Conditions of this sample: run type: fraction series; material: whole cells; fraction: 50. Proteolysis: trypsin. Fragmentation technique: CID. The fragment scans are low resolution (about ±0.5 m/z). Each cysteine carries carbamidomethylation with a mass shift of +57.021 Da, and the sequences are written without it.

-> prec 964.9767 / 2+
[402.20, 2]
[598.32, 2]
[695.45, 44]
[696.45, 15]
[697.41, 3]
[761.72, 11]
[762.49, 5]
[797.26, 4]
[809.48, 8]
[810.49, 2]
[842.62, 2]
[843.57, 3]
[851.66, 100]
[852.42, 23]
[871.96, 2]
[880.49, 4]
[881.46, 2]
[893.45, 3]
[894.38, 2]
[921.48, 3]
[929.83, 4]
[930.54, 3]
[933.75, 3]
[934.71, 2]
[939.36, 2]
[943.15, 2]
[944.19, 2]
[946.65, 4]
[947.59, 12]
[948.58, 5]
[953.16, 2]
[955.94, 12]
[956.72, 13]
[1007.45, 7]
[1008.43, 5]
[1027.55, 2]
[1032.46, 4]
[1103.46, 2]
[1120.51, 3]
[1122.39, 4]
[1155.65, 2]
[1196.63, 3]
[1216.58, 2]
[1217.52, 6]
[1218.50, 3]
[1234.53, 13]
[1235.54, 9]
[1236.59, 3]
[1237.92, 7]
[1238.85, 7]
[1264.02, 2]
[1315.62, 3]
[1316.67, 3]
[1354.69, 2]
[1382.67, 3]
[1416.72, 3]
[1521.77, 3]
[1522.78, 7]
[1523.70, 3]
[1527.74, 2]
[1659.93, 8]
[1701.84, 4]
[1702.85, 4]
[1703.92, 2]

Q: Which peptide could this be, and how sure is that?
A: QVPGMTCQFANPPVQVR, confident

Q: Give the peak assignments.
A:
  402.20 y3
  598.32 y5
  695.45 y6
  696.45 y6 isotope
  809.48 y7
  810.49 y7 isotope
  851.66 y15²⁺
  880.49 y8
  881.46 y8 isotope
  955.94 parent-H2O²⁺
  956.72 parent-NH3²⁺
  1027.55 y9
  1032.46 b9-NH3
  1103.46 b10-NH3
  1120.51 b10
  1155.65 y10
  1216.58 b11-H2O
  1217.52 b11-NH3
  1218.50 b11-NH3 isotope
  1234.53 b11
  1235.54 b11 isotope
  1315.62 y11
  1416.72 y12
  1527.74 b14
  1701.84 y15
  1702.85 y15 isotope

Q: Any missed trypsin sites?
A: None present.

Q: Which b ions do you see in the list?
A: b10, b11 and b14.

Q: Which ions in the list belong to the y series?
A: y3, y5, y6, y7, y8, y9, y10, y11, y12 and y15.